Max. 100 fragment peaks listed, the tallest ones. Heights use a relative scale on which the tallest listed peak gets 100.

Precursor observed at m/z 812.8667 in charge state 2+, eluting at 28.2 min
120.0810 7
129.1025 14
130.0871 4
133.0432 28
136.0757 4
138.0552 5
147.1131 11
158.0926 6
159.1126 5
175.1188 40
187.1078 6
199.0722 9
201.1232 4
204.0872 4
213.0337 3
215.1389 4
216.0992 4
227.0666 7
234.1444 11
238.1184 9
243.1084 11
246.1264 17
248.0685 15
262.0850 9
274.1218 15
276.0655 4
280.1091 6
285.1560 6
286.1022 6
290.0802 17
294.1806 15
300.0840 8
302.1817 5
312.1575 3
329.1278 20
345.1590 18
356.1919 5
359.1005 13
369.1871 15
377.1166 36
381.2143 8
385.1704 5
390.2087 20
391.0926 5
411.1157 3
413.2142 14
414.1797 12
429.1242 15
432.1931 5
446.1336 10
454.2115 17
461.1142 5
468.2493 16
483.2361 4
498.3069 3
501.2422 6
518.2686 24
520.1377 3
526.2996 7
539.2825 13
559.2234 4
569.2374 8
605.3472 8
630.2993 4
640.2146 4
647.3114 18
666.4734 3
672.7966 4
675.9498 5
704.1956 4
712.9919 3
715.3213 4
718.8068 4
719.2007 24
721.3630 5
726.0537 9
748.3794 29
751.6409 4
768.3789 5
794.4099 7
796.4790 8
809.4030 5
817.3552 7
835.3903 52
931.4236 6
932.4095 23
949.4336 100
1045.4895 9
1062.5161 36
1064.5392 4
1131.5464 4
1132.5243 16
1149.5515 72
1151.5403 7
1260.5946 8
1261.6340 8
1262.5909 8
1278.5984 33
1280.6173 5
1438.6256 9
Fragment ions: {"175.1188": "y1", "390.2087": "y3", "518.2686": "y4", "647.3114": "y5", "835.3903": "y7", "949.4336": "y8", "1062.5161": "y9", "1149.5515": "y10", "1278.5984": "y11", "1438.6256": "y12", "187.1078": "b2", "158.0926": "y1-NH3", "501.2422": "y4-NH3", "931.4236": "y8-H2O", "932.4095": "y8-NH3", "1045.4895": "y9-NH3", "1131.5464": "y10-H2O", "1132.5243": "y10-NH3", "329.1278": "b3-H2O", "159.1126": "a2", "201.1232": "int SL", "216.0992": "int QS", "248.0685": "int SC(+57.02)", "262.0850": "int C(+57.02)E-CO", "290.0802": "int C(+57.02)E", "133.0432": "imm(C(cam))"}
Possible identities:
  VSC(+57.02)ESLNSTEQSQR [0.99]
PTMs: carbamidomethylation on C3; Chemical formula: C62H105N21O28S; Precursor error: +1.8 ppm; Matched intensity: 49%; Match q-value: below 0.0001; Precursor neutral mass: 1623.719 Da; Residues the ladder does not order: V1-S2, S8-T9, S12-Q13

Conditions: The biological source of the sample is Schistosoma mansoni. Experimental condition: material: male head; time: adult, 45 days after mouse infection; sex: male. Protein cleavage by trypsin.